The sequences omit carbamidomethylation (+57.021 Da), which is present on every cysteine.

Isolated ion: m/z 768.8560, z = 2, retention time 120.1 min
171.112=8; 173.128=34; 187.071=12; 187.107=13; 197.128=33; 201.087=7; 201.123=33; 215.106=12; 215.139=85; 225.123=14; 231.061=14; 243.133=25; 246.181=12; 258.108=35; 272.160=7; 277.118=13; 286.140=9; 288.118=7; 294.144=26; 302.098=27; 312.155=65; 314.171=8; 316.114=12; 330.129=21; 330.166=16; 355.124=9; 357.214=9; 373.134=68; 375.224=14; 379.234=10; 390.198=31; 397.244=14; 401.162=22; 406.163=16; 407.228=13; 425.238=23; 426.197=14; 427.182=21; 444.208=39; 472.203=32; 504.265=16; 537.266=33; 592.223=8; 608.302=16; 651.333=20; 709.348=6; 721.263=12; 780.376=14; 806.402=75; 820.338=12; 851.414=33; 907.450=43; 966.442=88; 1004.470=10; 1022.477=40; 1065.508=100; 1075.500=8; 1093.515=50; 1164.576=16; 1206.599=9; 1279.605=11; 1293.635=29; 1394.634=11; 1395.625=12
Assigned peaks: 246.18 (y2); 258.11 (b3); 286.14 (internal-VDA); 302.10 (internal-ADD); 314.17 (internal-DVV); 316.11 (internal-DAE); 330.13 (internal-DDV); 355.12 (b4-H2O); 357.21 (y3-H2O); 373.13 (b4); 375.22 (y3); 406.16 (internal-EFE); 444.21 (a5); 472.20 (b5); 504.27 (y4); 651.33 (y5); 780.38 (y6); 851.41 (y7); 966.44 (y8); 1065.51 (y9); 1164.58 (y10); 1279.61 (y11); 1394.63 (y12); 1395.63 (y12 13C)
Peptide candidates:
- AADDVVDAEFEEVK	high
Modifications: none | Theoretical neutral mass: 1535.6991 Da | Matched intensity: 41% | Organism: Pseudomonas aeruginosa | Observed mass: 1535.697 Da | Order taken from the database: V13-K14
Likely interfering peptide: EISLADTPTAFGGEK [z=2] - 243.13 (b2); 330.17 (b3); 390.20 (y4); 537.27 (y5); 608.30 (y6); 709.35 (y7); 806.40 (y8); 907.45 (y9); 1022.48 (y10); 1093.52 (y11); 1206.60 (y12); 1293.64 (y13)

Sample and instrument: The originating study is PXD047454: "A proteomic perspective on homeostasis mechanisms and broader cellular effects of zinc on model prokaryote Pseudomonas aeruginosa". Material from Pseudomonas aeruginosa PAO1 was analysed. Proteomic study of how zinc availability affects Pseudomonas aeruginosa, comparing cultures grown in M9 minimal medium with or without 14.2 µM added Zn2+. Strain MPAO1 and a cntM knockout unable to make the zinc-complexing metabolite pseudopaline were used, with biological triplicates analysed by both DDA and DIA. Recorded for this sample: material: cells; medium: M9 minimal medium; time: 16 h (mid-log phase). Cleavage enzyme: trypsin. For these measurements the instrument was Q Exactive.